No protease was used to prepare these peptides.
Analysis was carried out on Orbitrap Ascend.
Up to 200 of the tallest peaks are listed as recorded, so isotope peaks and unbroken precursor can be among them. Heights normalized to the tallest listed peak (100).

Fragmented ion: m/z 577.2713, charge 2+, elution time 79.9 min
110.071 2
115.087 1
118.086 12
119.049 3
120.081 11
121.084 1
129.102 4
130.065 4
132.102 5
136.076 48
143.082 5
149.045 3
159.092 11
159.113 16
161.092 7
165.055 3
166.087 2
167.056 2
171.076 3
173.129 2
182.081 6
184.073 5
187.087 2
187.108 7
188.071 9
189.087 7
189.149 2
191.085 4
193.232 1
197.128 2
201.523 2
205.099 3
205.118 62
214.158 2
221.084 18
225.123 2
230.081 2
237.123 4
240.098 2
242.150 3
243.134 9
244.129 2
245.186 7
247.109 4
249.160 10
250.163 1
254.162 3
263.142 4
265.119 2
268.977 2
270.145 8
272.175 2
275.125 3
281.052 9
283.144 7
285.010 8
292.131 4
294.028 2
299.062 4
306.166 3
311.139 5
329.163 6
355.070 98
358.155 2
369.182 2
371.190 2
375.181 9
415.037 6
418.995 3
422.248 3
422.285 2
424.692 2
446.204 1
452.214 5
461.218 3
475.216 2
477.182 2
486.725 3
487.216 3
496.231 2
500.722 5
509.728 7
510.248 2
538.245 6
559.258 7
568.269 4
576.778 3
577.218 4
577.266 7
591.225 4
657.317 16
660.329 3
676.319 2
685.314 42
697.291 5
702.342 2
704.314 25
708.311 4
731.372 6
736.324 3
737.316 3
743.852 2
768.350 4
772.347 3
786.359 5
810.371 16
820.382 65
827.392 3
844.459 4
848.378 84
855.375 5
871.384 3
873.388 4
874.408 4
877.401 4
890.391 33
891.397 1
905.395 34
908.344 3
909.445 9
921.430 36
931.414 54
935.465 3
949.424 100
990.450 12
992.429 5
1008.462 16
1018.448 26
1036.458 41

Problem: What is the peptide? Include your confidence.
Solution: SMRYFYTSV - 99%

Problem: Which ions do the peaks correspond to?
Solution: 118.086 is y_1, 205.118 is y_2, 306.166 is y_3, 935.465 is y_7, 375.181 is b_3, 538.245 is b_4, 685.314 is b_5, 848.378 is b_6, 424.692 is b_6^2, 949.424 is b_7, 475.216 is b_7^2, 1036.458 is b_8, 187.108 is y_2-18, 358.155 is b_3-17, 931.414 is b_7-18, 1018.448 is b_8-18, 509.728 is b_8-18^2, 191.085 is a_2, 510.248 is a_4, 657.317 is a_5, 820.382 is a_6, 921.430 is a_7, 1008.462 is a_8, 568.269 is parent-18^2, 161.092 is TS-28 internal, 171.076 is TS-18 internal, 189.087 is TS internal, 237.123 is YT-28 internal, 247.109 is YT-18 internal, 265.119 is YT internal, 283.144 is YF-28 internal, 311.139 is YF internal, 120.081 is imm. F, 136.076 is imm. Y, 121.084 is imm. F+i

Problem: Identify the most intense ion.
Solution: The ion observed at m/z 949.424 is b_7. It represents the first 7 residues (SMRYFYT), charge 1+.

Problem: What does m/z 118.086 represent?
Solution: What appears at m/z 118.086 is y_1, namely the last residue (V), charge 1+.

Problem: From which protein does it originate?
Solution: HLA class I histocompatibility antigen, B alpha chain (HLA-B, P01889), residues 28 to 36.

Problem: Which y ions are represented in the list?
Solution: y1, y2, y3 and y7.